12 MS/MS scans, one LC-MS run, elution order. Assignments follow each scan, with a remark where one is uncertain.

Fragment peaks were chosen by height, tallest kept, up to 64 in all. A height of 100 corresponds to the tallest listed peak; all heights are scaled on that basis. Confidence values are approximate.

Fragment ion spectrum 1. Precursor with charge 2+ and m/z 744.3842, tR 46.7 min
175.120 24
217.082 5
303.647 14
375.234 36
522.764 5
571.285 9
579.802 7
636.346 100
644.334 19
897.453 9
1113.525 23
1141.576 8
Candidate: TDIPNFRPGDTVR, 90%
Mods: none | Theoretical neutral mass: 1486.7528 Da | Error: +0.7 ppm | Cleavages seen: 5 of 12 | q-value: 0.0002 | Taxon: Streptococcus mutans | Order not fixed by the main ion series: T1-D2, P4-R7, P8-D10, T11-V12
Assignments:
m/z 175.120: y1
m/z 375.234: y3
m/z 644.334: y6
m/z 579.802: y10^2+
m/z 636.346: y11^2+
m/z 217.082: b2
m/z 1113.525: b10
m/z 522.764: y9-NH3^2+
m/z 1141.576: y10-NH3
m/z 571.285: y10-NH3^2+

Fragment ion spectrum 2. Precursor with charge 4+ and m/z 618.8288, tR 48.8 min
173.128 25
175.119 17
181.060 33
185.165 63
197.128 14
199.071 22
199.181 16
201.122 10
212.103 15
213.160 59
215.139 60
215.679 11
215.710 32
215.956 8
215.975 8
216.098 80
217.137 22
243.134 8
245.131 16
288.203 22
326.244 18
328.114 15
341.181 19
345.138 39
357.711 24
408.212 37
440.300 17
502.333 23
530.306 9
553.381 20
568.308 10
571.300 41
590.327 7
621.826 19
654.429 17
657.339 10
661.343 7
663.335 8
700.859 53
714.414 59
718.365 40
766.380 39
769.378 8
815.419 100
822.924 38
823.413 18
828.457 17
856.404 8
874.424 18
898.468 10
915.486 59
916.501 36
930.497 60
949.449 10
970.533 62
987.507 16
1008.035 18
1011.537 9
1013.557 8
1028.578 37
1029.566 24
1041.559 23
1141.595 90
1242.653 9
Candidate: SQEISSGLDKGQTIISNPDKNLK, 90%
Mods: none | Theoretical neutral mass: 2471.2867 Da | Error: -0.3 ppm | Cleavages seen: 8 of 22 | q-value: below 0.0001 | Taxon: Streptococcus mutans | Order not fixed by the main ion series: S1-Q2, S5-I14, P18-D19, K20-K23
Assignments:
m/z 502.333: y4
m/z 714.414: y6
m/z 357.711: y6^2+
m/z 828.457: y7
m/z 915.486: y8
m/z 1028.578: y9
m/z 1008.035: y19^2+
m/z 216.098: b2
m/z 345.138: b3
m/z 822.924: b16^2+
m/z 898.468: y8-NH3
m/z 1011.537: y9-NH3
m/z 199.071: b2-NH3
m/z 328.114: b3-NH3
m/z 341.181: internal PDK
m/z 568.308: internal PDKNL
Probably mixed in: RIAVLTSGGDAPGMNAAVR, charge 3, m/z 619.33; its peaks: y1 175.119, b4 440.300, y5 530.306, b5 553.381, b6 654.429, y6 661.343, y7 718.365, y8 815.419, b10 970.533

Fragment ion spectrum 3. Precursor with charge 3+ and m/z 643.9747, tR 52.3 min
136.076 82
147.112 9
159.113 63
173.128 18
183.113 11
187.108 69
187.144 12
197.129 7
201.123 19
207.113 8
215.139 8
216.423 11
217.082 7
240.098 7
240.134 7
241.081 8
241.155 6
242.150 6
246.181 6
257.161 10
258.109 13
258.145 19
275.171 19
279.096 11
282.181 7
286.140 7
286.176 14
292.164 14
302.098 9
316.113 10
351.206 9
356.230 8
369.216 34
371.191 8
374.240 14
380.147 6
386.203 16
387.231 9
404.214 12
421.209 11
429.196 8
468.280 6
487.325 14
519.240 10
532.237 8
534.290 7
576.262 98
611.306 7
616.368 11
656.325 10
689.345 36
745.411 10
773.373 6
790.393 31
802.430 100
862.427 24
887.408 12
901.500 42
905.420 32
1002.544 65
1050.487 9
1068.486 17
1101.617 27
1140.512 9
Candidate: YKEIQEAYDTLGDEQK, 99%
Mods: none | Theoretical neutral mass: 1928.9004 Da | Error: +1.0 ppm | Cleavages seen: 12 of 15 | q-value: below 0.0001 | Taxon: Streptococcus mutans | Order not fixed by the main ion series: Y1-K2, Q5-A7
Assignments:
m/z 147.112: y1
m/z 275.171: y2
m/z 404.214: y3
m/z 519.240: y4
m/z 576.262: y5
m/z 689.345: y6
m/z 790.393: y7
m/z 905.420: y8
m/z 1068.486: y9
m/z 292.164: b2
m/z 421.209: b3
m/z 534.290: b4
m/z 862.427: b7
m/z 1140.512: b9
m/z 257.161: y2-H2O
m/z 258.145: y2-NH3
m/z 386.203: y3-H2O
m/z 887.408: y8-H2O
m/z 773.373: b6-H2O
m/z 286.140: internal LGD
m/z 302.098: internal GDE
m/z 371.191: internal EIQ
m/z 380.147: internal YDT
m/z 136.076: Imm-Y
Probably mixed in: SVVTVGEEIQVK, charge 2, m/z 644.36; its peaks: b2 187.108, y2 246.181, b3 286.176, y3 374.240, y4 487.325, y5 616.368, y6 745.411, y7 802.430, y8 901.500, y9 1002.544, y10 1101.617

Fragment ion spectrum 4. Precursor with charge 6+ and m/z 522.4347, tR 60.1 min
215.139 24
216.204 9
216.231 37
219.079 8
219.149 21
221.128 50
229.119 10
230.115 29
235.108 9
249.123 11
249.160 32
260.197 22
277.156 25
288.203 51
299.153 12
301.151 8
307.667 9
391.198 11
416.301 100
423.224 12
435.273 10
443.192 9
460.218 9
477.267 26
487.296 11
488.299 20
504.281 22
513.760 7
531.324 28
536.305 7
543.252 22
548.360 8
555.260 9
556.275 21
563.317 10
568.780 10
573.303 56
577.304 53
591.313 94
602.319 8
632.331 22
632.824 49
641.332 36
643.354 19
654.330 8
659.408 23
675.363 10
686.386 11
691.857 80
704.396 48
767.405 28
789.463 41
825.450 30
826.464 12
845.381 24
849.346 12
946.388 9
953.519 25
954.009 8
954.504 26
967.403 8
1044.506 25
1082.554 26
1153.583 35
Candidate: SFGDKNQVTFVDIKHQQIGGEQHIFEK, 60%
Assignments:
m/z 423.224: y3
m/z 536.305: y4
m/z 1044.506: y9
m/z 954.009: y16^2+
m/z 235.108: b2
m/z 513.760: y9-H2O^2+

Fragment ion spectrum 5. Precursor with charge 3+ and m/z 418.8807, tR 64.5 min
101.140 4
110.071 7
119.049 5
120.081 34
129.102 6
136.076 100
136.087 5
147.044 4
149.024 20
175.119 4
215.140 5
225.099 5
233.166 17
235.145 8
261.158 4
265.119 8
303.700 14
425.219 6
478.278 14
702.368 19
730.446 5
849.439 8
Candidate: YELFSHFGVR, 90%
Mods: none | Theoretical neutral mass: 1253.6193 Da | Error: +0.8 ppm | Cleavages seen: 4 of 9 | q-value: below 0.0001 | Taxon: Streptococcus mutans | Order not fixed by the main ion series: Y1-L3, S5-H6, F7-V9
Assignments:
m/z 175.119: y1
m/z 478.278: y4
m/z 702.368: y6
m/z 849.439: y7
m/z 425.219: y7^2+
m/z 265.119: a2
m/z 225.099: internal SH
m/z 233.166: internal LF-CO
m/z 261.158: internal LF
m/z 110.071: Imm-H
m/z 120.081: Imm-F
m/z 136.076: Imm-Y

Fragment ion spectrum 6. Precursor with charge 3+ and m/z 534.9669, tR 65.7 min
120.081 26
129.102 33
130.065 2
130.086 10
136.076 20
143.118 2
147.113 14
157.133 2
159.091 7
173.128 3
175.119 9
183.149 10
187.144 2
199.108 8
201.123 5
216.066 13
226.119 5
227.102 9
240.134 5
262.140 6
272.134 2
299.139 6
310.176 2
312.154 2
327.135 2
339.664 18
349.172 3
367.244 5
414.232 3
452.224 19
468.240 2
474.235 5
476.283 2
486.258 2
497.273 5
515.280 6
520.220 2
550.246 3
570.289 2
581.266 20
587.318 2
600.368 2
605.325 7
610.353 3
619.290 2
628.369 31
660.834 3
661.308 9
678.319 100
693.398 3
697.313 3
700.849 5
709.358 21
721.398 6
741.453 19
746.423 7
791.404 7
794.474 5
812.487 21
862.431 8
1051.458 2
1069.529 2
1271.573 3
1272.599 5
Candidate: KAVDTILALPEYNR, 99%
Mods: none | Theoretical neutral mass: 1601.8777 Da | Error: +0.7 ppm | Cleavages seen: 9 of 13 | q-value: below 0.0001 | Taxon: Streptococcus mutans | Order not fixed by the main ion series: K1-D4, Y12-N13
Assignments:
m/z 175.119: y1
m/z 452.224: y3
m/z 581.266: y4
m/z 678.319: y5
m/z 339.664: y5^2+
m/z 791.404: y6
m/z 414.232: b4
m/z 515.280: b5
m/z 628.369: b6
m/z 741.453: b7
m/z 812.487: b8
m/z 272.134: y2-NH3
m/z 199.108: b4-NH3^2+
m/z 497.273: b5-H2O
m/z 610.353: b6-H2O
m/z 794.474: b8-H2O
m/z 600.368: a6
m/z 227.102: internal PE
m/z 136.076: Imm-Y
Probably mixed in: FKDITLPIRPQEFSNSDK, charge 4, m/z 534.53; its peaks: y1 147.113, y2 262.140, y3 349.172, y5 550.246, b5 605.325, y6 697.313

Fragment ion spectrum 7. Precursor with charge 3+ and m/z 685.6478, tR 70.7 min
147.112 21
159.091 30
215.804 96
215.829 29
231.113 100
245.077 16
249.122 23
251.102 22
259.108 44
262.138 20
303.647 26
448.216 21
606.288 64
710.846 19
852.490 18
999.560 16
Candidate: EFDENSRLEETVGTWDK, 90%
Mods: none | Theoretical neutral mass: 2053.9229 Da | Error: -0.6 ppm | Cleavages seen: 5 of 16 | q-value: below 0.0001 | Order not fixed by the main ion series: E1-N5, S6-V12, G13-T14
Assignments:
m/z 147.112: y1
m/z 262.138: y2
m/z 448.216: y3
m/z 606.288: y5
m/z 303.647: y5^2+
m/z 710.846: y12^2+
m/z 259.108: b2-H2O
m/z 249.122: a2
m/z 245.077: internal DE
m/z 159.091: Imm-W

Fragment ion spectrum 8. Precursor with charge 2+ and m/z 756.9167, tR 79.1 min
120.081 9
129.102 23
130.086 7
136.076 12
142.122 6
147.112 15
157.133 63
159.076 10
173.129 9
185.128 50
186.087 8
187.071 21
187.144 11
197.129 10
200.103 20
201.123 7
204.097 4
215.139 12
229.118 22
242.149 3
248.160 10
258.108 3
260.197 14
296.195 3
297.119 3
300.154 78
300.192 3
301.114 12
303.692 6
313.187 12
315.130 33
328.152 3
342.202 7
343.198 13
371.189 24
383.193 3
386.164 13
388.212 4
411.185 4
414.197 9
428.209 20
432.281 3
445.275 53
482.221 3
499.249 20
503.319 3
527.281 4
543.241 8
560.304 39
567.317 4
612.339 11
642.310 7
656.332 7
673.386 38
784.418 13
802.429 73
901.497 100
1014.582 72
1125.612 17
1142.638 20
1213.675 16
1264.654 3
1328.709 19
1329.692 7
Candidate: ALDAQLVEIDGQLK, 99%
Mods: none | Theoretical neutral mass: 1511.8195 Da | Error: -0.4 ppm | Cleavages seen: 11 of 13 | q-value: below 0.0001 | Taxon: Streptococcus mutans | Order not fixed by the main ion series: A1-L2, G11-Q12
Assignments:
m/z 147.112: y1
m/z 260.197: y2
m/z 445.275: y4
m/z 560.304: y5
m/z 673.386: y6
m/z 802.429: y7
m/z 901.497: y8
m/z 1014.582: y9
m/z 1142.638: y10
m/z 1213.675: y11
m/z 1328.709: y12
m/z 185.128: b2
m/z 300.154: b3
m/z 371.189: b4
m/z 499.249: b5
m/z 612.339: b6
m/z 129.102: y1-H2O
m/z 130.086: y1-NH3
m/z 784.418: y7-H2O
m/z 1125.612: y10-NH3
m/z 482.221: b5-NH3
m/z 157.133: a2
m/z 343.198: a4
m/z 159.076: internal DA-CO
m/z 186.087: internal GQ
m/z 187.071: internal DA
m/z 200.103: internal AQ
m/z 201.123: internal LD-CO
m/z 229.118: internal LD
m/z 242.149: internal QL
m/z 301.114: internal DGQ
m/z 313.187: internal AQL
m/z 315.130: internal DAQ
m/z 342.202: internal LVE
m/z 414.197: internal IDGQ

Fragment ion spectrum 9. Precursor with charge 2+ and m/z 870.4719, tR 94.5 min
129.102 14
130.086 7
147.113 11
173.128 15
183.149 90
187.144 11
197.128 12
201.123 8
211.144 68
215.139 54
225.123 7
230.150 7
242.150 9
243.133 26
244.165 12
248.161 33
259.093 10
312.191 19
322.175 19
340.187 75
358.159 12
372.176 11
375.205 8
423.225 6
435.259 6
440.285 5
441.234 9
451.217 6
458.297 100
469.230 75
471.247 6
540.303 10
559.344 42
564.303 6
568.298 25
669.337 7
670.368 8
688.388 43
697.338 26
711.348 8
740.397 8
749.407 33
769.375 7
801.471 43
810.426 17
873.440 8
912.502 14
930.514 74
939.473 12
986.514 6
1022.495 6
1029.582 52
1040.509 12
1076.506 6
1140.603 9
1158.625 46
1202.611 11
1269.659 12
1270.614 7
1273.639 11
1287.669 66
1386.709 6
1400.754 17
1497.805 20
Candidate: ELPLEEVEIETPITK, 99%
Mods: none | Theoretical neutral mass: 1738.9240 Da | Error: +3.0 ppm | Cleavages seen: 12 of 14 | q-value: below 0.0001 | Taxon: Streptococcus mutans | Order not fixed by the main ion series: E1-L2, P12-I13
Assignments:
m/z 147.113: y1
m/z 248.161: y2
m/z 458.297: y4
m/z 559.344: y5
m/z 688.388: y6
m/z 801.471: y7
m/z 930.514: y8
m/z 1029.582: y9
m/z 1158.625: y10
m/z 1287.669: y11
m/z 1400.754: y12
m/z 1497.805: y13
m/z 749.407: y13^2+
m/z 243.133: b2
m/z 340.187: b3
m/z 810.426: b7
m/z 939.473: b8
m/z 129.102: y1-H2O
m/z 130.086: y1-NH3
m/z 230.150: y2-H2O
m/z 440.285: y4-H2O
m/z 912.502: y8-H2O
m/z 1269.659: y11-H2O
m/z 740.397: y13-H2O^2+
m/z 225.123: b2-H2O
m/z 322.175: b3-H2O
m/z 435.259: b4-H2O
m/z 564.303: b5-H2O
m/z 215.139: a2
m/z 312.191: a3
m/z 183.149: internal LP-CO
m/z 211.144: internal LP
m/z 259.093: internal EE
m/z 358.159: internal EEV
m/z 372.176: internal LEE
m/z 441.234: internal IETP
m/z 469.230: internal PLEE
m/z 471.247: internal LEEV
m/z 568.298: internal PLEEV
m/z 697.338: internal PLEEVE

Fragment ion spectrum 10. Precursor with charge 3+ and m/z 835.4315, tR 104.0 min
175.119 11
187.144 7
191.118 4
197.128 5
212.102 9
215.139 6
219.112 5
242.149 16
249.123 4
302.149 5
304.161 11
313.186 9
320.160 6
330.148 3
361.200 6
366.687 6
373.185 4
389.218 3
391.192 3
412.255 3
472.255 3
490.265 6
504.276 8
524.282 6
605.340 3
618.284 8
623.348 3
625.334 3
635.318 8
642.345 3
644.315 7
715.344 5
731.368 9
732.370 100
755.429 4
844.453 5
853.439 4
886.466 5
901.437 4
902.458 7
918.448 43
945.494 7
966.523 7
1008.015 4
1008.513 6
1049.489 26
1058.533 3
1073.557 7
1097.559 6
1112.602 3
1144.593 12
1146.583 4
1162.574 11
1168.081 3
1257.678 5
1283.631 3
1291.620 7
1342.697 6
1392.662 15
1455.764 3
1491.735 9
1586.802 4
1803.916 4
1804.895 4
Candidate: AVAFTPNPSKVTELMWPMTVER, 99%
Mods: none | Theoretical neutral mass: 2503.2603 Da | Error: +4.9 ppm | Cleavages seen: 15 of 21 | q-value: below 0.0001 | Taxon: Streptococcus mutans | Order not fixed by the main ion series: A1-A3, P6-N7, P8-K10, T19-V20
Assignments:
m/z 175.119: y1
m/z 304.161: y2
m/z 504.276: y4
m/z 635.318: y5
m/z 732.370: y6
m/z 366.687: y6^2+
m/z 918.448: y7
m/z 1049.489: y8
m/z 1162.574: y9
m/z 1291.620: y10
m/z 1392.662: y11
m/z 1491.735: y12
m/z 1803.916: y15
m/z 902.458: y15^2+
m/z 1008.015: y17^2+
m/z 1058.533: y18^2+
m/z 242.149: b3
m/z 389.218: b4
m/z 490.265: b5
m/z 1112.602: b11
m/z 1342.697: b13
m/z 715.344: y6-NH3
m/z 472.255: b5-H2O
m/z 191.118: internal AF-CO
m/z 212.102: internal PN
m/z 219.112: internal AF
m/z 249.123: internal FT
m/z 302.149: internal AFT-H2O
m/z 313.186: internal PSK
m/z 320.160: internal AFT
m/z 330.148: internal PMT
m/z 412.255: internal PSKV
m/z 524.282: internal PNPSK
m/z 623.348: internal PNPSKV
m/z 642.345: internal PSKVTE
m/z 1008.513: y17^2+ isotope

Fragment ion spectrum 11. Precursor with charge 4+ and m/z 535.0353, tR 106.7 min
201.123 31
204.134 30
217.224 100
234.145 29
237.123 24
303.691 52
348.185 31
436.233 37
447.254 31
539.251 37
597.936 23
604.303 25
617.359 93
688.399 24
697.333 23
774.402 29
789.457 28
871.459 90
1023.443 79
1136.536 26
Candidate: SNDNHNIVELLVTAGIVNSK, 90%
Mods: none | Theoretical neutral mass: 2136.1175 Da | Error: -2.5 ppm | Cleavages seen: 8 of 19 | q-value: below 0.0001 | Taxon: Streptococcus mutans | Order not fixed by the main ion series: S1-E9, L11-V12, G15-I16, S19-K20
Assignments:
m/z 234.145: y2
m/z 348.185: y3
m/z 447.254: y4
m/z 617.359: y6
m/z 688.399: y7
m/z 789.457: y8
m/z 1023.443: b9
m/z 1136.536: b10
m/z 201.123: internal VT

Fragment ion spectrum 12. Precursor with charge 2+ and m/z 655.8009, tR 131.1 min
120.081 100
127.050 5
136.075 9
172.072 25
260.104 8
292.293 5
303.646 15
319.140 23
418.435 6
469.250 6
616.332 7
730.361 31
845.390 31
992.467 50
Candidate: NGFFDNFFRF, 99%
Mods: none | Theoretical neutral mass: 1309.5880 Da | Error: -0.6 ppm | Cleavages seen: 6 of 9 | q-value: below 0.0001 | Taxon: Streptococcus mutans | Order not fixed by the main ion series: N1-G2, F8-F10
Assignments:
m/z 469.250: y3
m/z 616.332: y4
m/z 730.361: y5
m/z 845.390: y6
m/z 992.467: y7
m/z 172.072: b2
m/z 319.140: b3
m/z 120.081: Imm-F

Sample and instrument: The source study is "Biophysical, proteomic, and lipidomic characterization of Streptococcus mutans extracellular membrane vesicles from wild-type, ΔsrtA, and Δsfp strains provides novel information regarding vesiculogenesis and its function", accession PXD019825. The origin of the sample is Streptococcus mutans serotype C. Protein cleavage by trypsin. Mass spectrometer used: Q Exactive HF.